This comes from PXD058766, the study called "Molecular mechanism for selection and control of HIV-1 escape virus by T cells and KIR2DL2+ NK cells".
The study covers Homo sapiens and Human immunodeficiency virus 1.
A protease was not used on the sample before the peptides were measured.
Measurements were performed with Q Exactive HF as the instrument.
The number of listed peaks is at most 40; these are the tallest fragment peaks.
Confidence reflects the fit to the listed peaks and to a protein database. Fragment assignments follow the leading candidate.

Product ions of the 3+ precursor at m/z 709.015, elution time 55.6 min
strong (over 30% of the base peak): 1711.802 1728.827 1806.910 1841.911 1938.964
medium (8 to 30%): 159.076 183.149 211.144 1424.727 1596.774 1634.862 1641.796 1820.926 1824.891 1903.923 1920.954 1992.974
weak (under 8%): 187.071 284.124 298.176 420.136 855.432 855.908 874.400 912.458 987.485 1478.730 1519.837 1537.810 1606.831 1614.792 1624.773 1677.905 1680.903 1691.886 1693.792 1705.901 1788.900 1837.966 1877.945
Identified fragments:
  420.136 y4
  874.400 y8
  987.485 y9 +L
  1478.730 y13
  1641.796 y14 +Y
  1728.827 y15 +S
  1841.911 y16 +L
  1938.964 y17 +P
  187.071 b2 +GE
  284.124 b3 +P
  1606.831 b14
  1705.901 b15 +V
  1820.926 b16 +D
  1877.945 b17 +G
  1992.974 b18 +D
  1624.773 y14-NH3
  1711.802 y15-NH3
  855.908 y15-H2O 2+
  1824.891 y16-NH3
  912.458 y16-H2O 2+
  1920.954 y17-H2O
  159.076 a2
  1677.905 a15
  183.149 int. PL-CO
  211.144 int. PL
  298.176 int. PLS
ID: GEPLSYTRFSLARQVDGDN
Confidence: 99%
Modified residues: none | Molecular formula: C91H141N27O32 | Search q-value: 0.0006 | Source protein: Transferrin receptor protein 1 (TFRC, P02786) | Position in protein: 15-33 | Measured neutral mass: 2124.023 Da | Residues whose order the peaks leave open: G1-E2, T7-S10, A12-Q14